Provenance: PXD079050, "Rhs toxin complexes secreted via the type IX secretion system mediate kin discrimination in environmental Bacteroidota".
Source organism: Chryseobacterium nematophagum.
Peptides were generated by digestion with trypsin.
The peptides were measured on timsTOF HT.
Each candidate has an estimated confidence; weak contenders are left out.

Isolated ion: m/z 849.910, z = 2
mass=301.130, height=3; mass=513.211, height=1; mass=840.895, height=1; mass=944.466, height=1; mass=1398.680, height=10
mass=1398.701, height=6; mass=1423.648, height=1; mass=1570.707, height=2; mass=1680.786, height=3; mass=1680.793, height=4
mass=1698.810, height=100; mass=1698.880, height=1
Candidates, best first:
1. YHPDKNPGDKAAEEK 90%
Mods: none
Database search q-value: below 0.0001
Source protein: Chaperone protein DnaJ (dnaJ, A0A3M7TGW4)
Position in protein: 32-46
Protein's organism: Chryseobacterium nematophagum
Stretches of unproven order: Y1-H2, P3-D4, K5-N6, P7-E13, E14-K15
Identified fragments: 944.466 (y9), 1398.680 (y13), 301.130 (b2), 513.211 (b4), 1423.648 (b13), 840.895 (p-H2O++), 1698.810 (p)